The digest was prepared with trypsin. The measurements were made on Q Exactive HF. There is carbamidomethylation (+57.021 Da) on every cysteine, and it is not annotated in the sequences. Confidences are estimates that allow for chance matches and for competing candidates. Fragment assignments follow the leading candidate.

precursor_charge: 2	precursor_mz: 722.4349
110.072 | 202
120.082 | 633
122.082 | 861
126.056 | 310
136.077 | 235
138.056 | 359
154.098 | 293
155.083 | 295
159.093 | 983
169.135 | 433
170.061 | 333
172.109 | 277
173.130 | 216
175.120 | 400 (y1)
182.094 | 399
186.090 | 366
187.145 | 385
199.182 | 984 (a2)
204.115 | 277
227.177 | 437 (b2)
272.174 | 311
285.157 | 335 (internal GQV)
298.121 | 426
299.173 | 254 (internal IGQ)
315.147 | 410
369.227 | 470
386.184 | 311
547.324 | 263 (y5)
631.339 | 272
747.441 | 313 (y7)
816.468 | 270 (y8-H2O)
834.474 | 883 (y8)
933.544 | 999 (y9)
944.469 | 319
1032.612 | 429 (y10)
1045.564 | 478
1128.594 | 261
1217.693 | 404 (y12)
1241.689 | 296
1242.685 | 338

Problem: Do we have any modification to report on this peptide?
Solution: None to report.

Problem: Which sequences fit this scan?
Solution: LIGQVVSSITASLR 99%

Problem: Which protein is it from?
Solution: Tubulin alpha chain (A0A4D5S263, Ixodes scapularis), residues 266 to 279; it is shared, with other genes numbering 2.

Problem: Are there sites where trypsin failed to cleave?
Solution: Zero.

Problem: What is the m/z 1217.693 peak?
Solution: The ion y12 accounts for m/z 1217.693: the last 12 residues (GQVVSSITASLR), charge 1+.